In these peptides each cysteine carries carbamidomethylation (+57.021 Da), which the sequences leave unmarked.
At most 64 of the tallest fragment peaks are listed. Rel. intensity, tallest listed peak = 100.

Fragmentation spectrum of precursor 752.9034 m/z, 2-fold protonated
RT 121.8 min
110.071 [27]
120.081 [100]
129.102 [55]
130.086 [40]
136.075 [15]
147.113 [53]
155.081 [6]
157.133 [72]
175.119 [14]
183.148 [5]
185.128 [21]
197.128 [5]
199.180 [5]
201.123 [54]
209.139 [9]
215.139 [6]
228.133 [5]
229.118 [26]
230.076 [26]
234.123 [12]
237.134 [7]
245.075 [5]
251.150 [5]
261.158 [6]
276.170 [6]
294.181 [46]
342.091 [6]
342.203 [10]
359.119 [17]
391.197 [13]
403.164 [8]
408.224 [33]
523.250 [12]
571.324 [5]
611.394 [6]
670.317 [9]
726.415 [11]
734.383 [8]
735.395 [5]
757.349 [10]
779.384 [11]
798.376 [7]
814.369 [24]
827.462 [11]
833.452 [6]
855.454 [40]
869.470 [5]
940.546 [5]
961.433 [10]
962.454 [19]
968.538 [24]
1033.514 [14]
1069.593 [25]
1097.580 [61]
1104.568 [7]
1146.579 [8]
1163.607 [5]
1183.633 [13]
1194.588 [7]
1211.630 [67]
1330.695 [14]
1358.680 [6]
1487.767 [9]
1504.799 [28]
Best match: DIILRDELENFK
Conf.: very strong
Mods: none
Formula: C67H109N17O22
Share of listed intensity explained: 65%
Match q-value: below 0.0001
Protein: NADH-cytochrome b5 reductase (G4LXR9)
Protein positions: 218-229
Precursor neutral mass: 1503.792 Da
Annotation: imm. F 120.081, b(10) 1211.630, b(9) 1097.580, y(1)-H2O 129.102, a(2) 201.123, y(1) 147.113, y(2) 294.181, b(7) 855.454, y(1)-NH3 130.086, y(3) 408.224, prec 1504.799, b(2) 229.118, a(9) 1069.593, b(8) 968.538, a(11) 1330.695, a(10) 1183.633, y(3)-NH3 391.197, b(6) 726.415, y(6) 779.384, a(7) 827.462, b(3) 342.203, y(9)-NH3 1146.579, b(10)-NH3 1194.588, y(2)-H2O 276.170, b(11) 1358.680, b(5) 611.394, a(8) 940.546, DE internal 245.075, y(9) 1163.607

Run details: The sample was prepared from Schistosoma mansoni. Experimental condition: material: male posterior third (back end); time: adult, 45 days after mouse infection; sex: male. Proteolytic enzyme: trypsin.